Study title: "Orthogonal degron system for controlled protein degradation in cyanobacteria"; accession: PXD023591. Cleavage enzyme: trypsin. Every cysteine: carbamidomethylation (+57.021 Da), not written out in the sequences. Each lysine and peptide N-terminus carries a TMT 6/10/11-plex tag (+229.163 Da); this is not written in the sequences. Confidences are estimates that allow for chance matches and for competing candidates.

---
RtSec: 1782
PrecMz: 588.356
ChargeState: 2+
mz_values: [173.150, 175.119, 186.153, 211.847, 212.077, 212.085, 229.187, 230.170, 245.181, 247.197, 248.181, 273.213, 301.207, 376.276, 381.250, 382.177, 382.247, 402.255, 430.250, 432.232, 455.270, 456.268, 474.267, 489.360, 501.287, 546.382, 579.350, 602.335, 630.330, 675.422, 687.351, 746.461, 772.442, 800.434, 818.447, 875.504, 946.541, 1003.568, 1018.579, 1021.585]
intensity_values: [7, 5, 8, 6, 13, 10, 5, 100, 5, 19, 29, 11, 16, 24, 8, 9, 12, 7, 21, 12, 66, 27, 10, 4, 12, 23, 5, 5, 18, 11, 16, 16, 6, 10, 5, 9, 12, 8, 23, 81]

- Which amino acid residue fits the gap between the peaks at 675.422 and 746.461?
  The distance between the peaks is 71.039, which fits the residue mass of alanine (A), 71.037.

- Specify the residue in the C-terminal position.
  Lysine, written K.

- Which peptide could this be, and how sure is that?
  AEAEGLK, 99%

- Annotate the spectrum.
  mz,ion
230.17,cleaved tag
273.21,a1
301.21,b1
376.28,y1
402.26,a2
430.25,b2
489.36,y2
501.29,b3
546.38,y3
579.35,precursor-H2O++
602.34,a4
630.33,b4
675.42,y4
687.35,b5
746.46,y5
772.44,a6
800.43,b6
875.50,y6

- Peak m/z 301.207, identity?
  m/z 301.207, ion b1, the first residue (A), charge 1+.

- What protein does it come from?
  Ketol-acid reductoisomerase (NADP(+)) (ilvC, Q31MY7), residues 57 to 63.

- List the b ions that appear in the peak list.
  b1, b2, b3, b4, b5 and b6.